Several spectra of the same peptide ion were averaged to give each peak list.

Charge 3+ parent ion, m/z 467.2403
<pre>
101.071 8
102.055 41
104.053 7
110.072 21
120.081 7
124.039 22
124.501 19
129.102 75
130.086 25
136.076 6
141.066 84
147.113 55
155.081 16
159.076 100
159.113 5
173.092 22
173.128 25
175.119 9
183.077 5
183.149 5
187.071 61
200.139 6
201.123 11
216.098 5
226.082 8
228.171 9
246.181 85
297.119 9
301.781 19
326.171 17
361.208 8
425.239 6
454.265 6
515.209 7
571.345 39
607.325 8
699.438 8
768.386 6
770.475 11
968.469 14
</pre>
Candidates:
#1 GEAENEAKPIDVK (prob. 0.99)
Modified residues: none | Chemical formula: C59H98N16O23 | Explained intensity: 62% | Backbone bonds with an ion: 7 of 12 | Source protein: NADH-quinone oxidoreductase subunit I (nuoI, P0AFD6) | Position in protein: 164-176 | Residues the ladder does not order: G1-E2, A3-E6, P9-I10
Fragment annotation: 102.055 E immonium, 129.102 y_1-H2O, 130.086 y_1-NH3, 147.113 y_1, 159.076 a_2, 187.071 b_2, 200.139 internal AK, 228.171 y_2-H2O, 246.181 y_2, 326.171 internal PID, 361.208 y_3, 425.239 internal PIDV, 454.265 internal KPID, 571.345 y_5, 607.325 y_11(2+), 699.438 y_6, 770.475 y_7

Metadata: Origin (species): Escherichia coli. Dissociation method: HCD.